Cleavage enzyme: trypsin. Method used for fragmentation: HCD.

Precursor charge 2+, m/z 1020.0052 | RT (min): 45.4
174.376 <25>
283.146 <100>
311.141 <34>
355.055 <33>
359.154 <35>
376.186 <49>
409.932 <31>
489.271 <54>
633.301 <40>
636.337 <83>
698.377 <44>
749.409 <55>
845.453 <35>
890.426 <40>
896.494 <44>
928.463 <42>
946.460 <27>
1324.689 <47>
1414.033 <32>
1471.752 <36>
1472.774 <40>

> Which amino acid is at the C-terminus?
Residue: lysine (K).

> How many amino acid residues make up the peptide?
Residues: 16.

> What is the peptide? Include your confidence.
1. YFEQFNNSLFLFLNDK (confidence 99%)

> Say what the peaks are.
  283.146 a2
  311.141 b2
  359.154 y3-NH3
  376.186 y3
  489.271 y4
  636.337 y5
  749.409 y6
  896.494 y7
  1324.689 y11
  1471.752 y12

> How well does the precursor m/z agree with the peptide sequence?
Compared with the calculated m/z (1019.9991), the error amounts to +6.0 ppm.

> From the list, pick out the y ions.
y3, y4, y5, y6, y7, y11 and y12.